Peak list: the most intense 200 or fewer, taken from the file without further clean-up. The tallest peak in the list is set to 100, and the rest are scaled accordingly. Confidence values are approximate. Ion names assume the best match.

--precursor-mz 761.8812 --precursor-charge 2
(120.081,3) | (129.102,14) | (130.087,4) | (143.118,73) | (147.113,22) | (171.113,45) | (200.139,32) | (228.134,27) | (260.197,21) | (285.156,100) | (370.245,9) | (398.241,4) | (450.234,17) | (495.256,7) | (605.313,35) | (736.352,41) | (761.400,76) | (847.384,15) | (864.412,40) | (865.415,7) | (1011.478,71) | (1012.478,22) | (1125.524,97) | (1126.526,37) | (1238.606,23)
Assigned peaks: b3 285.156, y9 1125.524, a2 143.118, y8 1011.478, b2 171.113, y6 736.352, y7 864.412, y9 isotope 1126.526, y5 605.313, int(LN-28) 200.139, int(LN) 228.134, y10 1238.606, y8 isotope 1012.478, y1 147.113, y2 260.197, y7-17 847.384, y1-18 129.102, a4 370.245, y7 isotope 865.415, b5-17 495.256, b4 398.241, y1-17 130.087, imm(F) 120.081
Sequence: GLNLNFQMSEELK [99%]
PTMs: none; Formula: C66H107N17O22S; Matched intensity: 89%; Backbone bonds with an ion: 9 of 12; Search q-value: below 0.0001; Protein: Glutamate / aspartate ABC transporter-periplasmic binding protein (gltI, Q88NY2); Residues: 278-290; Protein's organism: Pseudomonas putida; Residues whose order the peaks leave open: G1-L2, S9-E11

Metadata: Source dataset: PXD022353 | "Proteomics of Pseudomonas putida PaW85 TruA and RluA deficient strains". The sample originates from Pseudomonas putida KT2440. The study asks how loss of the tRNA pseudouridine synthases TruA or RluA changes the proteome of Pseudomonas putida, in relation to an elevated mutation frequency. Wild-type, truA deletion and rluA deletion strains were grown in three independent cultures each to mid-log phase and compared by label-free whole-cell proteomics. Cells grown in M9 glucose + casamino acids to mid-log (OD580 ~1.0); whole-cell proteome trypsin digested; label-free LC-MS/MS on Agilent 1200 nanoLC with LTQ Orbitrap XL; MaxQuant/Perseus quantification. Recorded for this sample: strain: PaW85 (KT2440 isogenic); material: whole cells; genotype: truA deletion; medium: M9 glucose + casamino acids; time: mid-log phase. enzyme=trypsin. Note that the instrument was LTQ Orbitrap XL.